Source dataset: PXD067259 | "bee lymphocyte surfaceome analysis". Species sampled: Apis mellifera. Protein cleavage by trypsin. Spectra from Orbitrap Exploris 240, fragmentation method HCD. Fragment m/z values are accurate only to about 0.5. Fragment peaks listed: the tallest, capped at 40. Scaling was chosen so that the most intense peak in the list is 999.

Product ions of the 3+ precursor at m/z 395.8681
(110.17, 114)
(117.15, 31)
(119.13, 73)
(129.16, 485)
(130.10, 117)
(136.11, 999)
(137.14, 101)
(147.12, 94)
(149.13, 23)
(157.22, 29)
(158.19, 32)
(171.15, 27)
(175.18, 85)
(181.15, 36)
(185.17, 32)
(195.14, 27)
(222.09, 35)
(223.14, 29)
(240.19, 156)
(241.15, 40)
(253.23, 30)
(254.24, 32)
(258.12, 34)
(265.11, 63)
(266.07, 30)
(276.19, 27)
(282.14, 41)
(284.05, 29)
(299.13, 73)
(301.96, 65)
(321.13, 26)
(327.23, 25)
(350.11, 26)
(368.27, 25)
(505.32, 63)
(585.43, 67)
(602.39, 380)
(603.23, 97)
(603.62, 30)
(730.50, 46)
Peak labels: y1 = 175.18, y2 = 276.19, y4 = 505.32, y4(2+) = 253.23, y5 = 602.39, y5(2+) = 301.96, y6 = 730.50, b2 = 327.23, y1-NH3 = 158.19, a2 = 299.13, imm(Y) = 136.11, y5 13C = 603.23
Interpretation: YYEKPTQTR, 0.99
Calculated mass: 1184.5826 Da | Explained intensity: 51% | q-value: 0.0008 | Precursor neutral mass: 1184.582 Da